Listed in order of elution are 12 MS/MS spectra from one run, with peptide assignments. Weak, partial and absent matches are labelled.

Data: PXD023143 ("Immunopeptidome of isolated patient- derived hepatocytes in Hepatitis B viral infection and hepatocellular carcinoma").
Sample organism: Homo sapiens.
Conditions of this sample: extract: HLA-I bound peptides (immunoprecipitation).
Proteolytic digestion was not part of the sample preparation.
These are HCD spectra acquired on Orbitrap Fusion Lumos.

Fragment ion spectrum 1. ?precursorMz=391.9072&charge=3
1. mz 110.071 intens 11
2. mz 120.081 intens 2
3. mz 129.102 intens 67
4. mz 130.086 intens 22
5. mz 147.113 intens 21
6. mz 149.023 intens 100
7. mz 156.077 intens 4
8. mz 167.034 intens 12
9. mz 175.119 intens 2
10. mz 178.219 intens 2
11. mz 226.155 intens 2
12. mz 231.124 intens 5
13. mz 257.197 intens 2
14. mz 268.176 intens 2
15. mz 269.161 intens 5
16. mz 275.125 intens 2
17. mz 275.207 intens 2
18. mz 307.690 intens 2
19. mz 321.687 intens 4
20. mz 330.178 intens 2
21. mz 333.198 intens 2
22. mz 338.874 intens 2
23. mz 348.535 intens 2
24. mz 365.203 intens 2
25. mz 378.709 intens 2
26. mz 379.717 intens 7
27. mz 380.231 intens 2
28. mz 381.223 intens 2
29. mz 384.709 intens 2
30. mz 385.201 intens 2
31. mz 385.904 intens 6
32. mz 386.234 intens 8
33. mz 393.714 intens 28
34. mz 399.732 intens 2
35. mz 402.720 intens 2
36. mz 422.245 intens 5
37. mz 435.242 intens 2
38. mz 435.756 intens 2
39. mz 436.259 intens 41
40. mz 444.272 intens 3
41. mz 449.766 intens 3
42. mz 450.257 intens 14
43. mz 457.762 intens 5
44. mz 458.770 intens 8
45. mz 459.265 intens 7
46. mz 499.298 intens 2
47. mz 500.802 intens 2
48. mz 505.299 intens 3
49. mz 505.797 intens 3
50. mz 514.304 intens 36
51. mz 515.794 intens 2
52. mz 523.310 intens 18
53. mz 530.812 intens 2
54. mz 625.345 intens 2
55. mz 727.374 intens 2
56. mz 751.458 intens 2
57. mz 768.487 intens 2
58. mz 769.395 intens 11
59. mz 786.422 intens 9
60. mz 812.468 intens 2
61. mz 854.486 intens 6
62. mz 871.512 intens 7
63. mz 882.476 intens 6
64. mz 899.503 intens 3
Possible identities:
1. RRISESGIKK - very likely, 95%
PTMs: none; Bonds covered: 5 of 9
Fragment matches: [(129.102, "y1-H2O"), (514.304, "b9++"), (393.714, "b7++"), (130.086, "y1-NH3"), (147.113, "y1"), (450.257, "b8++"), (769.395, "b7-NH3"), (786.422, "b7"), (386.234, "parent-NH3+++"), (871.512, "a8"), (882.476, "b8-NH3"), (385.904, "parent-H2O+++"), (321.687, "b5++"), (899.503, "b8"), (505.797, "b9-H2O++ isotope"), (505.299, "b9-H2O++"), (365.203, "b6++"), (275.207, "y2"), (625.345, "b5-NH3"), (385.201, "b7-NH3++"), (384.709, "b7-H2O++"), (257.197, "y2-H2O")]

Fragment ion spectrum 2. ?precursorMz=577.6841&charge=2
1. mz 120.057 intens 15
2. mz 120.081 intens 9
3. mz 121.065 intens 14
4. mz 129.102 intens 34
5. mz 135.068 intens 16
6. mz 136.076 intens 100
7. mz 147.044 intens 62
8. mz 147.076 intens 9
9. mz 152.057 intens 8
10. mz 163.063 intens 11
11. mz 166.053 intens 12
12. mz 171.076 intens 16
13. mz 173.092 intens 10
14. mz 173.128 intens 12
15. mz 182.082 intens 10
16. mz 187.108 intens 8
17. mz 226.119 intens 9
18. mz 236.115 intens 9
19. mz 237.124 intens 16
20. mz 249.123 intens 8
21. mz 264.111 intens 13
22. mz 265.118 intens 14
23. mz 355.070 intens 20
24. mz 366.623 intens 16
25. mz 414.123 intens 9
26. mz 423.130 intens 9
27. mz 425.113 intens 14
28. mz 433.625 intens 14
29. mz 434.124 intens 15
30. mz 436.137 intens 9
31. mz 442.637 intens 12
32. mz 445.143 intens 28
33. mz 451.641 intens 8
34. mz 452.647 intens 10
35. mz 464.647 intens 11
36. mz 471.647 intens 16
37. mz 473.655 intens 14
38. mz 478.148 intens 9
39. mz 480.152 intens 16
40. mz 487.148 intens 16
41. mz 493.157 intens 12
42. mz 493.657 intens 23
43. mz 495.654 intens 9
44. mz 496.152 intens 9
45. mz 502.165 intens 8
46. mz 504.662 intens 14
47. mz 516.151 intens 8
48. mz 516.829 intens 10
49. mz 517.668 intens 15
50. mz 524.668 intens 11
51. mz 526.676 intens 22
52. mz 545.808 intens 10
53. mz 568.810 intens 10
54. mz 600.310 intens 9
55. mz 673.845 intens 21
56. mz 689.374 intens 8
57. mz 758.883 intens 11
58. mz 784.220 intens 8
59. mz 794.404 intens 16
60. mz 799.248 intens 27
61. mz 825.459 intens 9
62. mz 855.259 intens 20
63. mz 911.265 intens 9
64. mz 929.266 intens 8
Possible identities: unknown

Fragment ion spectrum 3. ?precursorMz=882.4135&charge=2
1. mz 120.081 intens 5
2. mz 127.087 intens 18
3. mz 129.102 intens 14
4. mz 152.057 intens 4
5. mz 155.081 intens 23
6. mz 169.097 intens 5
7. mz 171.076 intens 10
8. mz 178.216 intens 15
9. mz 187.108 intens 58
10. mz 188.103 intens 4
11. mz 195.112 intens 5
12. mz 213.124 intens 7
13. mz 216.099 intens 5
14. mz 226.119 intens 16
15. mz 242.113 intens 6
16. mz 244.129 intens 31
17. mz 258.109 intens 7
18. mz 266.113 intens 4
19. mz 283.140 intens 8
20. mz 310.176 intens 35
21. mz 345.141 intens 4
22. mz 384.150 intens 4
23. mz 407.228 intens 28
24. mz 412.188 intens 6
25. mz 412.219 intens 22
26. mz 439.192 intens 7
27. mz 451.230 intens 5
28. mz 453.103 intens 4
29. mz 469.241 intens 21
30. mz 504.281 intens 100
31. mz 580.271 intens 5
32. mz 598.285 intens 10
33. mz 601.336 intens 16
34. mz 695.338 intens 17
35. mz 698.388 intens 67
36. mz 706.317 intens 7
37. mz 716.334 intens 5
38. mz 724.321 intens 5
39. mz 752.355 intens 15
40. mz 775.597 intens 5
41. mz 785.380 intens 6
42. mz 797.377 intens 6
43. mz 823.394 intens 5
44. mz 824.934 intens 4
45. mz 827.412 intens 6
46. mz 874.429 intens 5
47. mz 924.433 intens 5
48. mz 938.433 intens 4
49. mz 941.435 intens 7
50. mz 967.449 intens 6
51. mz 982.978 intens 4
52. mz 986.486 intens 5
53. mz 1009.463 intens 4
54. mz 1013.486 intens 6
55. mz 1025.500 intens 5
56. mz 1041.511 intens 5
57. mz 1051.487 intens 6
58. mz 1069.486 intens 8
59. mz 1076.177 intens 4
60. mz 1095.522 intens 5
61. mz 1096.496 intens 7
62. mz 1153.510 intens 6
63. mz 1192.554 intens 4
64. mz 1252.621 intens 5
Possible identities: no peptide assigned

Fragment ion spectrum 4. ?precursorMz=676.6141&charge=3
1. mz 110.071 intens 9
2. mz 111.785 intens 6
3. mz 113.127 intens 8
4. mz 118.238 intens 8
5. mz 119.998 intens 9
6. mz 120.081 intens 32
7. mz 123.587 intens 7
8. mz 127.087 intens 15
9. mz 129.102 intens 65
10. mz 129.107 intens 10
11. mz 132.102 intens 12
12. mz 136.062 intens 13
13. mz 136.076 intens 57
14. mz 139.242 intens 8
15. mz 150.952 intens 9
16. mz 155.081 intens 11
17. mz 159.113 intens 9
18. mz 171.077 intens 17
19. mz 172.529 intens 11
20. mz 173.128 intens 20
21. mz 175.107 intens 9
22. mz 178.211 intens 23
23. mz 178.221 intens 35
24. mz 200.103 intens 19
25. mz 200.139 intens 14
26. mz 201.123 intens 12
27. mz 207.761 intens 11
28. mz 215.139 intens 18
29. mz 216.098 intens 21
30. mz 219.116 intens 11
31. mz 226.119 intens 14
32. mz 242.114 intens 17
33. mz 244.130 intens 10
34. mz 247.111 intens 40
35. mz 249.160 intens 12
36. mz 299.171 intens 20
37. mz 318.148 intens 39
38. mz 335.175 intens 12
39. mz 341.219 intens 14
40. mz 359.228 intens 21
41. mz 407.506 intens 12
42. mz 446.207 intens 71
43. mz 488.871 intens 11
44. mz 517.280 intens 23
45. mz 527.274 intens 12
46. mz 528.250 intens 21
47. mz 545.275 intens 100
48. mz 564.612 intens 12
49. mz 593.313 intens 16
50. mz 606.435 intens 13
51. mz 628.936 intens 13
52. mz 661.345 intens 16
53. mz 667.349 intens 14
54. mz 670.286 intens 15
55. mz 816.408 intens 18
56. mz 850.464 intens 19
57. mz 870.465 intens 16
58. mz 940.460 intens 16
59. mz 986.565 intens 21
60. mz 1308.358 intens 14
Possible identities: not identified

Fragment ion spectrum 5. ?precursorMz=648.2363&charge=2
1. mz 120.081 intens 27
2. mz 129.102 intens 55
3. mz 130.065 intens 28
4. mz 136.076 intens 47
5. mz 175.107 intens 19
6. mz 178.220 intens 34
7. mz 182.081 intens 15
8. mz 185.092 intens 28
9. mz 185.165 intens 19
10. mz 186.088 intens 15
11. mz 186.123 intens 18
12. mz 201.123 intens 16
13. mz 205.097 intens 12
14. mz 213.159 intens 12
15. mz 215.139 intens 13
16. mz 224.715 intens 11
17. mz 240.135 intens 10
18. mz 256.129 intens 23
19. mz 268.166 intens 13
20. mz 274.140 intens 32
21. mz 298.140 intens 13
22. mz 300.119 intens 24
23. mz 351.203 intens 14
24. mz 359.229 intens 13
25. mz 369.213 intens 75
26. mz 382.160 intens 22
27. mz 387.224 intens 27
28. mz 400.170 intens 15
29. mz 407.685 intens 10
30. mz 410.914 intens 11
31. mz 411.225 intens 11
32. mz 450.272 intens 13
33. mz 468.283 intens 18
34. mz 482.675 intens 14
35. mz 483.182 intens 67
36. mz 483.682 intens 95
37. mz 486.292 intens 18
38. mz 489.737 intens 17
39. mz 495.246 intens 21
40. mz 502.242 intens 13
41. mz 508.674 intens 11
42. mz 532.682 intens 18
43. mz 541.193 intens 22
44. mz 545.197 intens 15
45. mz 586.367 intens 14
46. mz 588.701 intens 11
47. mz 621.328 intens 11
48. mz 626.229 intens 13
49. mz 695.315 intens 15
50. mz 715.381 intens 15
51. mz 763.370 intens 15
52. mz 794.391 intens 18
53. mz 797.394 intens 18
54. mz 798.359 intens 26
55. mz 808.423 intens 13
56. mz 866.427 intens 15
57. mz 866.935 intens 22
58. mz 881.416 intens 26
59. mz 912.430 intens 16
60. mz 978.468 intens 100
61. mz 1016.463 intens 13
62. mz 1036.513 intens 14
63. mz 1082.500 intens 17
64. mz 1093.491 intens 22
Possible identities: unassigned

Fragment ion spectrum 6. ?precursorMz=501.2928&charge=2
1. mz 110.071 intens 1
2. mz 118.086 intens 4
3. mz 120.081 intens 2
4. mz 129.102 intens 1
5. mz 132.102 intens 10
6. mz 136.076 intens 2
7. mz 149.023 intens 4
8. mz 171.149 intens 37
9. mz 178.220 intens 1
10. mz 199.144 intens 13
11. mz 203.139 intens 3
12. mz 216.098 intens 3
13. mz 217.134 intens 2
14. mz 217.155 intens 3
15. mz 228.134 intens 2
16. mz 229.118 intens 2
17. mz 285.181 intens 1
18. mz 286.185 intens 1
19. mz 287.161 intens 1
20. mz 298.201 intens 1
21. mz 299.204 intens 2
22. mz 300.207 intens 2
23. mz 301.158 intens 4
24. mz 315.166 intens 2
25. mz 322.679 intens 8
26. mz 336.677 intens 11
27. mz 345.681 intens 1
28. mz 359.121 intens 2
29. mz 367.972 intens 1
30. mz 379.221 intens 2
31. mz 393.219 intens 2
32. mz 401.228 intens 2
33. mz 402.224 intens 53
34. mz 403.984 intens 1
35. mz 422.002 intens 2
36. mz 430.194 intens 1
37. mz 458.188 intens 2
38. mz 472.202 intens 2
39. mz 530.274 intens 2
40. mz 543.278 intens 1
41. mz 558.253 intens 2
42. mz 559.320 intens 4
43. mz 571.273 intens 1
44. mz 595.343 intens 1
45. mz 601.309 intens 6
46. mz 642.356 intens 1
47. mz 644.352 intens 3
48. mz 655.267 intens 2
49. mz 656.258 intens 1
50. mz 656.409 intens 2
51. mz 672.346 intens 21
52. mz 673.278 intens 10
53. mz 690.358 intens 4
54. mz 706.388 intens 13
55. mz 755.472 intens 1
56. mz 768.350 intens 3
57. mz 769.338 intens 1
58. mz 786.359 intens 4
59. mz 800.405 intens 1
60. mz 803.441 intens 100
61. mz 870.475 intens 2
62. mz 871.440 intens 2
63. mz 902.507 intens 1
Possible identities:
1. VVPFREAAL - very likely, 95%
PTMs: none; Bonds covered: 6 of 8
Fragment matches: [(803.441, "y7"), (402.224, "y7++"), (171.149, "a2"), (672.346, "PFREAA internal"), (199.144, "b2"), (706.388, "y6"), (132.102, "y1"), (601.309, "PFREA internal"), (559.320, "y5"), (203.139, "y2"), (870.475, "b8"), (120.081, "F immonium"), (530.274, "PFRE internal"), (401.228, "PFR internal"), (393.219, "y7-H2O++"), (902.507, "y8")]

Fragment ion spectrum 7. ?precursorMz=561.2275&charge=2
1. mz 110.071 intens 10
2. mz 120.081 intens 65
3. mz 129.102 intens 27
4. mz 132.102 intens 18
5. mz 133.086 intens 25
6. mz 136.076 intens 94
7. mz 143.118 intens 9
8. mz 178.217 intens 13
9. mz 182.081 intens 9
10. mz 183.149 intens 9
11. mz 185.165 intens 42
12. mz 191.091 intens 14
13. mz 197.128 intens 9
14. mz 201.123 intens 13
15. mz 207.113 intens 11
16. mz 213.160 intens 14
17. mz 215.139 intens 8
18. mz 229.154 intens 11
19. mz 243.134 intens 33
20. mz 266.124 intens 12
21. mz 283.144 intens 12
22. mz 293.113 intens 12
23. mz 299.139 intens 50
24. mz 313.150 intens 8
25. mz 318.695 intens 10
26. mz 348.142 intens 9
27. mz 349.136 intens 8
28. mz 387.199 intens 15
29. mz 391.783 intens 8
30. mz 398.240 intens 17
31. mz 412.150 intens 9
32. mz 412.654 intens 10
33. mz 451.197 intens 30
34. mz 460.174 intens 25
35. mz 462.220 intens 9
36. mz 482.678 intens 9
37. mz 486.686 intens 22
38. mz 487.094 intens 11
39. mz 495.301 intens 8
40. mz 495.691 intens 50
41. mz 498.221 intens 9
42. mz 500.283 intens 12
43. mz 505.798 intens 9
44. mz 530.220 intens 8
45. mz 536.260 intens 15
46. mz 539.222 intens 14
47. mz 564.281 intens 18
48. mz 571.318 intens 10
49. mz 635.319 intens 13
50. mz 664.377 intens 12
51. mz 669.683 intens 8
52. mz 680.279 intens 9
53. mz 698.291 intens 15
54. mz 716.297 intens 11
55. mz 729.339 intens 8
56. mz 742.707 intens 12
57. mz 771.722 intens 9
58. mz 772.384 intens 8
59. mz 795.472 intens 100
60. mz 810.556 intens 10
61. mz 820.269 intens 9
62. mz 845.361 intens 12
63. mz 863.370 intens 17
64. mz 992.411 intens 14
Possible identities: unknown

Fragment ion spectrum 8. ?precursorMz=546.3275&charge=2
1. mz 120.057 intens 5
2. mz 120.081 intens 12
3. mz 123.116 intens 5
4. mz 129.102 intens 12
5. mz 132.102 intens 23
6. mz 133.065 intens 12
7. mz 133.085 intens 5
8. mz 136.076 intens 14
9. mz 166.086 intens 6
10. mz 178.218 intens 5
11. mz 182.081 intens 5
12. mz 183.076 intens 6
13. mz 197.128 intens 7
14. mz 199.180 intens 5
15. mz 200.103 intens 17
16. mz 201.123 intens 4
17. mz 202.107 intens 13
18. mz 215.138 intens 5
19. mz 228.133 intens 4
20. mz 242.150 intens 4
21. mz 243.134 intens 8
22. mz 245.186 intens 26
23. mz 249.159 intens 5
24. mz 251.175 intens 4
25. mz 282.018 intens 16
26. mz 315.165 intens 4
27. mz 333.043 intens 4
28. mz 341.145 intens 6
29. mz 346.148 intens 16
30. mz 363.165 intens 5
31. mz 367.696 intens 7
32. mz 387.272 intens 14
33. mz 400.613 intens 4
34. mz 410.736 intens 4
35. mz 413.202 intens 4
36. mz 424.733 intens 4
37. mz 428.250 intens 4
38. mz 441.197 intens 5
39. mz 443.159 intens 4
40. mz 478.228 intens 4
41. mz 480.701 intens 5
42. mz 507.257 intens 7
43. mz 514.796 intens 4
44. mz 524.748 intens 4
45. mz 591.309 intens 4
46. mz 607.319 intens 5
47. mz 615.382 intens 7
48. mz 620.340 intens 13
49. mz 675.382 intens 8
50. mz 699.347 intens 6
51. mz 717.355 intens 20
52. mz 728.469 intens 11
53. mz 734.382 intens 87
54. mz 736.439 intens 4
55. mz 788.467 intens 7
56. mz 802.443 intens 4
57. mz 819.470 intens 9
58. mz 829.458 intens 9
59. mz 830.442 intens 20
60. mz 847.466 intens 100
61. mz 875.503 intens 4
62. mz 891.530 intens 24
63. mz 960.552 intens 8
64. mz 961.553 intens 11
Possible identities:
1. KQYSLNIIL - very likely, 95%
PTMs: none; Bonds covered: 5 of 8
Fragment matches: [(847.466, "b7"), (734.382, "b6"), (245.186, "y2"), (132.102, "y1"), (830.442, "b7-NH3"), (717.355, "b6-NH3"), (136.076, "Y immonium"), (620.340, "b5"), (829.458, "b7-H2O"), (819.470, "a7"), (960.552, "b8"), (367.696, "b6++"), (507.257, "b4"), (228.133, "LN internal"), (315.165, "SLN internal"), (428.250, "SLNI internal"), (201.123, "SL internal"), (478.228, "YSLN internal")]

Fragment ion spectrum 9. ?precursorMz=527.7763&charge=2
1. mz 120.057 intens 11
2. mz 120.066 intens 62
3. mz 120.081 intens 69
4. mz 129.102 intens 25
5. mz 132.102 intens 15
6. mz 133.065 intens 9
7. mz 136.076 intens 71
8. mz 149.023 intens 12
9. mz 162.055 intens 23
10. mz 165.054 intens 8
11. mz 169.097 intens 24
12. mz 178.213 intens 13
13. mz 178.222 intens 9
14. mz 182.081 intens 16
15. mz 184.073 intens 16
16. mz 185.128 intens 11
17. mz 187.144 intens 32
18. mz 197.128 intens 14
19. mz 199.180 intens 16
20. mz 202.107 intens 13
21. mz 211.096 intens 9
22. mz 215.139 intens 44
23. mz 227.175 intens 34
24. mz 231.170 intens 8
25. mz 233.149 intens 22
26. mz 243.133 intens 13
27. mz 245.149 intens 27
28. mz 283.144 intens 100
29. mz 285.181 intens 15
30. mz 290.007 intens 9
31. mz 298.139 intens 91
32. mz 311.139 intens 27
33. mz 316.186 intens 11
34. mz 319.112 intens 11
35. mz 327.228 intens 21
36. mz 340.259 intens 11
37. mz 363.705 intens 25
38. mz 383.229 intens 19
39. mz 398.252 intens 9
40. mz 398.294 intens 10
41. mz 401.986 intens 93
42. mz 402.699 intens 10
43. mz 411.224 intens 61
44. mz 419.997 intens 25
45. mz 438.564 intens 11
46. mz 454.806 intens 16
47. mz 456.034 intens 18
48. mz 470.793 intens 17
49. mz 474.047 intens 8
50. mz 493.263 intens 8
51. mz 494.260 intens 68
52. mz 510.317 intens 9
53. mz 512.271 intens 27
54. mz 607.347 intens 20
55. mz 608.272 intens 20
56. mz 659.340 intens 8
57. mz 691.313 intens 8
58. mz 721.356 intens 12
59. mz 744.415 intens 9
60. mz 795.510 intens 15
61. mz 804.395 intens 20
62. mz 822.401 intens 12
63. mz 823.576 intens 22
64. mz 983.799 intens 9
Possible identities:
1. FYPAEITLT - very likely, 90%
PTMs: none; Bonds covered: 5 of 8
Fragment matches: [(283.144, "a2"), (298.139, "PAE internal"), (136.076, "Y immonium"), (120.081, "F immonium"), (120.066, "y1"), (411.224, "PAEI internal"), (215.139, "y2-H2O"), (512.271, "PAEIT internal"), (311.139, "b2"), (233.149, "y2"), (608.272, "b5"), (804.395, "b7-H2O"), (822.401, "b7"), (721.356, "b6"), (316.186, "y3-H2O"), (744.415, "y7")]

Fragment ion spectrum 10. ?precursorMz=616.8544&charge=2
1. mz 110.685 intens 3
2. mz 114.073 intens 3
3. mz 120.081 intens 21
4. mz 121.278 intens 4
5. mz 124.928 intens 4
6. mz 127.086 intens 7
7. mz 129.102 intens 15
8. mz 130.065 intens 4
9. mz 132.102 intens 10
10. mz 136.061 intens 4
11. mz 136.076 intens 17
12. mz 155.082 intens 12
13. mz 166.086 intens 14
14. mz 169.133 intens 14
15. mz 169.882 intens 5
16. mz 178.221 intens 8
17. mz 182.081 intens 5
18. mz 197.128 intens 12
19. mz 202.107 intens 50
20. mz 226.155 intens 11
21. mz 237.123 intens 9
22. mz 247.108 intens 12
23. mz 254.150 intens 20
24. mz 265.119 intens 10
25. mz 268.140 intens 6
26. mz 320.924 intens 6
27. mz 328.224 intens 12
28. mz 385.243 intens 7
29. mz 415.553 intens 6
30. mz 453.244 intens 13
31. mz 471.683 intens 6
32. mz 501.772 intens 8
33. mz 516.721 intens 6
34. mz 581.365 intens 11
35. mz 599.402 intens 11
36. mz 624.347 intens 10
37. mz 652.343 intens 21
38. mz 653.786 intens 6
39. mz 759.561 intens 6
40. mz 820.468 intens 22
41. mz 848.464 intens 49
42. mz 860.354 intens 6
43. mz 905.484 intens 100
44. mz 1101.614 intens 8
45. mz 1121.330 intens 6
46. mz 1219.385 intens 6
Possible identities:
1. (-17.03)-QRPSSLPVGPVL - very likely, 95%
PTMs: cyclisation to pyroglutamate on the N-terminus; Bonds covered: 6 of 11
Fragment matches: [(905.484, "b9"), (848.464, "b8"), (820.468, "a8"), (652.343, "b6"), (254.150, "PVG internal"), (169.133, "PV-CO internal"), (453.244, "b9++"), (328.224, "y3"), (155.082, "GP internal"), (197.128, "PV internal"), (581.365, "y6"), (132.102, "y1"), (624.347, "a6"), (1101.614, "b11"), (501.772, "b10++"), (385.243, "y4"), (127.086, "GP-CO internal"), (268.140, "b2")]

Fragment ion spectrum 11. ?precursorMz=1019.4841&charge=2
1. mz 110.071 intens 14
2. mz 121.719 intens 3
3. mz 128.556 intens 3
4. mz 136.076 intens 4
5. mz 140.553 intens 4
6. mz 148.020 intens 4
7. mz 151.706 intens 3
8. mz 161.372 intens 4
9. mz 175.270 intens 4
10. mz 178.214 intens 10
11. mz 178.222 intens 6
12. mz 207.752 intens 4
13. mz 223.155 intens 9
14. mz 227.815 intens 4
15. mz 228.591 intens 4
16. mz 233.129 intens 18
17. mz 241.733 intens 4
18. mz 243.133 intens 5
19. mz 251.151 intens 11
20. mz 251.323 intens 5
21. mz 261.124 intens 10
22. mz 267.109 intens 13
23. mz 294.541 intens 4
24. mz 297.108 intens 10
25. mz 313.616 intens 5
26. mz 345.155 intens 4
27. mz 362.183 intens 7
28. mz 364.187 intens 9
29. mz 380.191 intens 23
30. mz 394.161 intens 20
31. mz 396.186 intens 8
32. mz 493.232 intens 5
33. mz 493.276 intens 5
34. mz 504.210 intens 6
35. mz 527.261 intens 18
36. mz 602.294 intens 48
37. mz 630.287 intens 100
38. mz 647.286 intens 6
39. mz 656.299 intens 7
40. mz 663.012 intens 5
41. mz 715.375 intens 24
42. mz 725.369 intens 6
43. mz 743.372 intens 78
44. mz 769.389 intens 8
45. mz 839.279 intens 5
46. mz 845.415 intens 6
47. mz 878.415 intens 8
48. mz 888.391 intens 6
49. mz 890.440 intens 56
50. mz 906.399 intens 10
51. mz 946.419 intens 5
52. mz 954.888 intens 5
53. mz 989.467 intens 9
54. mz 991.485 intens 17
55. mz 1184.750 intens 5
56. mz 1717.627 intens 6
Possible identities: not identified

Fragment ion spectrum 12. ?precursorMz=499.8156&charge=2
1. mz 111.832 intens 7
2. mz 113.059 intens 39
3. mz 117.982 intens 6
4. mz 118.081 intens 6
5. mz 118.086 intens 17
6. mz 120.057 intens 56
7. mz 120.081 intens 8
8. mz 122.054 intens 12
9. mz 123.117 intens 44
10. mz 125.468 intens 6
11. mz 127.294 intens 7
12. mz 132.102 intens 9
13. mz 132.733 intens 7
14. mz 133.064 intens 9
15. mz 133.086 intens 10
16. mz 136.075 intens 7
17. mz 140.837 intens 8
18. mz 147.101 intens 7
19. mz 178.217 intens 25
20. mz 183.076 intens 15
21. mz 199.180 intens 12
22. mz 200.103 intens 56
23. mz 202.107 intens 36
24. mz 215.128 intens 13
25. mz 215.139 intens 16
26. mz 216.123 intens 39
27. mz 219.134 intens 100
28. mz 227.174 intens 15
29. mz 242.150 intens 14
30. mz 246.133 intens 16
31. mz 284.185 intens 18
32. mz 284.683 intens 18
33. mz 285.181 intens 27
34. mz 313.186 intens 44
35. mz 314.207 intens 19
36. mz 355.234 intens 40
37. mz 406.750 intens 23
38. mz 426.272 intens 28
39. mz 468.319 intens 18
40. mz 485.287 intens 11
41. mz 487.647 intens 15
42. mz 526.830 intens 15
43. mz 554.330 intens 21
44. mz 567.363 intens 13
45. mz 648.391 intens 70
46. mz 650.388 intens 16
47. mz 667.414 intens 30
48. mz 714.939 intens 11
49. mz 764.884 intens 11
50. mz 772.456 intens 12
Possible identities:
1. AQILQILTV - near certain, 99%
PTMs: none; Bonds covered: 7 of 8
Fragment matches: [(219.134, "y2"), (200.103, "b2"), (313.186, "b3"), (355.234, "QIL internal"), (667.414, "b6"), (426.272, "b4"), (554.330, "b5"), (314.207, "y3-H2O"), (468.319, "ILQI internal"), (118.086, "y1"), (650.388, "b6-NH3"), (183.076, "b2-NH3")]